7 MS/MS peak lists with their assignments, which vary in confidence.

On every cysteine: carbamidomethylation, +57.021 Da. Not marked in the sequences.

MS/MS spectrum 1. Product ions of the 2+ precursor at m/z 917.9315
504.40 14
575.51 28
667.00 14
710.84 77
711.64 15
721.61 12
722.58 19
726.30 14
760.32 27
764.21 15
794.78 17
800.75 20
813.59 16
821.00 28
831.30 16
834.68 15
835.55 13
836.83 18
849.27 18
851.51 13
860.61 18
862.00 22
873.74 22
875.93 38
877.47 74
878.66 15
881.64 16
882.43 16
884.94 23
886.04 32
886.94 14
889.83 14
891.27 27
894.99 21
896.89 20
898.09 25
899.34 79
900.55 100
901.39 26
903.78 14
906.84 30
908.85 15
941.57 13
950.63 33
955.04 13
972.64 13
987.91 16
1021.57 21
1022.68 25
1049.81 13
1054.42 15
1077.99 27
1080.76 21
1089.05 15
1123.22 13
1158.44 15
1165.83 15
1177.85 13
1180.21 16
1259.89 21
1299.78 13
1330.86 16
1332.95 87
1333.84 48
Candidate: SGGNWPTLADM[Oxidation]IASNQR selected as M+1 (95%)
Mods: oxidation on M11
Intensity explained: 22%
Order not fixed by the main ion series: S1-N4, P6-L8, D10-I12, S14-R17
Matched peaks: 504.40 = y4; 575.51 = y5 +A; 950.63 = y8 +DM[Oxidation]I; 1021.57 = y9 +A; 1332.95 = y12 +PTL; 667.00 = y12++; 760.32 = y13++ +W; 813.59 = b8; 1259.89 = b12; 1330.86 = b13 +A; 908.85 = precursor-H2O++; 1333.84 = y12 iso1

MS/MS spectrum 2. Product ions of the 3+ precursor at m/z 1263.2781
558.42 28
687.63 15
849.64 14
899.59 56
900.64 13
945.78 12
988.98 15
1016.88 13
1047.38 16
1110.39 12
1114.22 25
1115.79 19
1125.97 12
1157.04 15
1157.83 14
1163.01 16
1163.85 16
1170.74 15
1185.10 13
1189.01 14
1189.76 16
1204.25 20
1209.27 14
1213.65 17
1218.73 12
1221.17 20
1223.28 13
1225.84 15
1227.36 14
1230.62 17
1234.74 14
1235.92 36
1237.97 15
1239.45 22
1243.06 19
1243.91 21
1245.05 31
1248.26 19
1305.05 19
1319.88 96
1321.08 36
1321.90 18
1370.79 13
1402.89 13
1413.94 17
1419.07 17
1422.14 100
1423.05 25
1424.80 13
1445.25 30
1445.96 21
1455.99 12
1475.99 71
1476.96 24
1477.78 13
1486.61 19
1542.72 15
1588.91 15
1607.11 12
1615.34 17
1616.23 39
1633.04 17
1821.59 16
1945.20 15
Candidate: LFEDQALKPGMGPFYVSSSSGLGVGFTDPDEPSNLK selected as M+1 (90%)
Mods: none
Intensity explained: 42%
Order not fixed by the main ion series: L1-A6, L7-K8, P9-Y15, V16-G21, G25-F26, T27-D28, P29-D30, P32-K36
Matched peaks: 558.42 = y5; 687.63 = y6 +E; 899.59 = y8 +PD; 1115.79 = y10 +TD; 1319.88 = y12 +GF; 1419.07 = y13 +V; 1475.99 = y14 +G; 1588.91 = y15 +L; 1047.38 = y21++; 1422.14 = y28++; 1542.72 = y30++ +LK; 945.78 = b8; 1157.04 = b22++; 1234.74 = b24++ +GV; 1615.34 = b31++; 900.64 = y8 iso1; 1321.08 = y12 iso1; 1476.96 = y14 iso1

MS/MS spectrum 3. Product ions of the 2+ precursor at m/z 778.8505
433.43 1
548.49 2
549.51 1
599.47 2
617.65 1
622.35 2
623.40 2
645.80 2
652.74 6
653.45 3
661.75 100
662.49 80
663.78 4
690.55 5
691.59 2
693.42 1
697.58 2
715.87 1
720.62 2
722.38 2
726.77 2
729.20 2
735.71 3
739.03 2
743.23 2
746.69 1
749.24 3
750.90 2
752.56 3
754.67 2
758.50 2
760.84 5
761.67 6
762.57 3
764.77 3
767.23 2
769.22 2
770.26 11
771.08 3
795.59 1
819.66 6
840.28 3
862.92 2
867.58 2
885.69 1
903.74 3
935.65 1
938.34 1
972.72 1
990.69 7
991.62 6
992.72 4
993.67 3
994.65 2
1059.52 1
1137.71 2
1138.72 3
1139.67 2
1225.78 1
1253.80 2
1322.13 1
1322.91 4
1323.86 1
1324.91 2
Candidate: SFPSFGN[Deamidated]EGSLEER (98%)
Mods: deamidation on N7
Intensity explained: 41%
Order not fixed by the main ion series: P3-S4, F5-N7, G9-R14
Matched peaks: 690.55 = y6; 819.66 = y7 +E; 1138.72 = y10 +FGN[Deamidated]; 1322.91 = y12 +PS; 661.75 = y12++; 735.71 = y13++ +F; 867.58 = b8; 770.26 = precursor-H2O++; 691.59 = y6 iso1; 1139.67 = y10 iso1; 1323.86 = y12 iso1

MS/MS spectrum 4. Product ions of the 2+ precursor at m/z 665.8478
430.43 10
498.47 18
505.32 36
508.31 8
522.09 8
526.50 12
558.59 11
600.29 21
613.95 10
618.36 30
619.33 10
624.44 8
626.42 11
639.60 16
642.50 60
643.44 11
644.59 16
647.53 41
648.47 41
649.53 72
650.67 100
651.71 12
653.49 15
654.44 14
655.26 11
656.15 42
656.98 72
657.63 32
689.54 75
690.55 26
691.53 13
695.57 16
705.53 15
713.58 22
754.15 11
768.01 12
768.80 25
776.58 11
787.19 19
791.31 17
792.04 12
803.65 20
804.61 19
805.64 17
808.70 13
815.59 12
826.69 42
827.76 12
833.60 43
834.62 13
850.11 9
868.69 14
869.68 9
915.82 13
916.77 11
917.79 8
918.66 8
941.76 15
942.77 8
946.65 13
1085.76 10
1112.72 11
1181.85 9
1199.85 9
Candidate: VVDALGSAIDGGGSL (99%)
Mods: none
Intensity explained: 43%
Peptide ends: one end was not made by the enzyme
Order not fixed by the main ion series: V1-A4
Matched peaks: 505.32 = y6; 618.36 = y7 +I; 689.54 = y8 +A; 776.58 = y9 +S; 833.60 = y10 +G; 946.65 = y11 +L; 498.47 = b5; 642.50 = b7 +GS; 713.58 = b8 +A; 826.69 = b9 +I; 941.76 = b10 +D; 1112.72 = b13 +GGG; 1199.85 = b14 +S; 815.59 = y10-H2O; 624.44 = b7-H2O; 695.57 = b8-H2O; 808.70 = b9-H2O; 656.98 = precursor-H2O++; 619.33 = y7 iso1; 643.44 = b7 iso1; 690.55 = y8 iso1; 827.76 = b9 iso1; 834.62 = y10 iso1; 942.77 = b10 iso1

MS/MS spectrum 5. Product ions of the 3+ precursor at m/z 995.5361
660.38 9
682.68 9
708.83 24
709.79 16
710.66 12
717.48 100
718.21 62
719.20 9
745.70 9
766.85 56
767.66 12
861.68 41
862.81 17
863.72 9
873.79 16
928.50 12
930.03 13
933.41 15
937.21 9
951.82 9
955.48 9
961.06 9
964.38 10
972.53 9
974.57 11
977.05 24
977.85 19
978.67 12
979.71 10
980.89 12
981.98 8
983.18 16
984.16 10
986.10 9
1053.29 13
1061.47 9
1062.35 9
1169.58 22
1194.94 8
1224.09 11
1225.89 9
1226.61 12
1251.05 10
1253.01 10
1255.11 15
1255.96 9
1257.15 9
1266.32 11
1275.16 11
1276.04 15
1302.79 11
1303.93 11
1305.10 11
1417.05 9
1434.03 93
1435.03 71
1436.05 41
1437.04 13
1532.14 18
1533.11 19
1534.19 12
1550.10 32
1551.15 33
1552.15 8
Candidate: LGAIVTDHDSIAGLSVPINTM[Oxidation]PVMVFIR selected as M+2 (35%) / anything else (65%)
Matched peaks: 861.68 = y7; 1434.03 = y12; 1533.11 = y13 +V; 1251.05 = b13; 682.68 = b14++ +L; 1550.10 = b16 +SV; 1275.16 = b25++; 766.85 = b16-H2O++; 862.81 = y7 iso1; 1435.03 = y12 iso1; 1534.19 = y13 iso1; 1551.15 = b16 iso1

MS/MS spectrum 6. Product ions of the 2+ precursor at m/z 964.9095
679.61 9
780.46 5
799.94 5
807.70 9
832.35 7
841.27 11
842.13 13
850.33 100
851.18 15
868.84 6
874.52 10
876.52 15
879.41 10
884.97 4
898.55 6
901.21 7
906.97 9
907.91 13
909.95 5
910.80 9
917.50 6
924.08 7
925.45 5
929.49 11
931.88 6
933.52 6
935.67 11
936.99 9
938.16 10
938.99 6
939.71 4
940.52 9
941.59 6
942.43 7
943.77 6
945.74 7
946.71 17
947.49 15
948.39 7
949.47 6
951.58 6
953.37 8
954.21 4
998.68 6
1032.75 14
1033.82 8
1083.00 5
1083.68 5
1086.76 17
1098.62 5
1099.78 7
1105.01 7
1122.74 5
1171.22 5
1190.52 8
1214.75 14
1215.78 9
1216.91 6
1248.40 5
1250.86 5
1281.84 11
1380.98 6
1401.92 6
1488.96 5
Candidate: NDPNSWDEYQGDGFGVK selected as M+1 (35%) / NDPN[Deamidated]SWDEYQGDGFGVK (15%) / anything else (50%)
A deamidated peptide is hard to tell from a heavier isotope of the unmodified one.
Matched peaks (first sequence): 679.61 = y7; 807.70 = y8 +Q; 1099.78 = y10 +EY; 1214.75 = y11 +D; 850.33 = y15++; 841.27 = y15-H2O++; 940.52 = b8-H2O; 1215.78 = y11 iso1

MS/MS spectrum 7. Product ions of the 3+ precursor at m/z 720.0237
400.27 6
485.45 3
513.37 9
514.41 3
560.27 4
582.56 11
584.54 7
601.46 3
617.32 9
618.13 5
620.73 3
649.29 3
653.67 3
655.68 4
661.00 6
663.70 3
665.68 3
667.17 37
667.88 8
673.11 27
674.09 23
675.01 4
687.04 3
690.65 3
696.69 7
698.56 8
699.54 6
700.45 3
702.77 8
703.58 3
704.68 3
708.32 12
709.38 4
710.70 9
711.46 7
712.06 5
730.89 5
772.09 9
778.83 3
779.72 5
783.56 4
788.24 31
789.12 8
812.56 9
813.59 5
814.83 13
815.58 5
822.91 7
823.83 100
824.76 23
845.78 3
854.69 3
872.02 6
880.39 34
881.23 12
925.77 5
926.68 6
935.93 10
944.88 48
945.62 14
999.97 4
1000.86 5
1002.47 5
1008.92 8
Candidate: AAQEIADIINGHINPSKDN[Deamidated]H (90%)
Mods: deamidation on N19
Intensity explained: 46%
Order not fixed by the main ion series: Q3-E4, D7-N14, S16-H20
Matched peaks: 601.46 = y5; 698.56 = y6 +P; 788.24 = y14++; 823.83 = y15++ +A; 880.39 = y16++ +I; 1008.92 = y18++ +QE; 673.11 = y18+++; 400.27 = b4; 513.37 = b5 +I; 584.54 = b6 +A; 617.32 = y11++ or b12++; 812.56 = y7 or b8; 944.88 = y17++ or b18++

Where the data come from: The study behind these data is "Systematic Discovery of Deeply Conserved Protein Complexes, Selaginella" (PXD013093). This sample is of Selaginella moellendorffii origin. Digested with trypsin. Spectra were acquired on Orbitrap Fusion Lumos. Fragment tolerance: 0.5 m/z.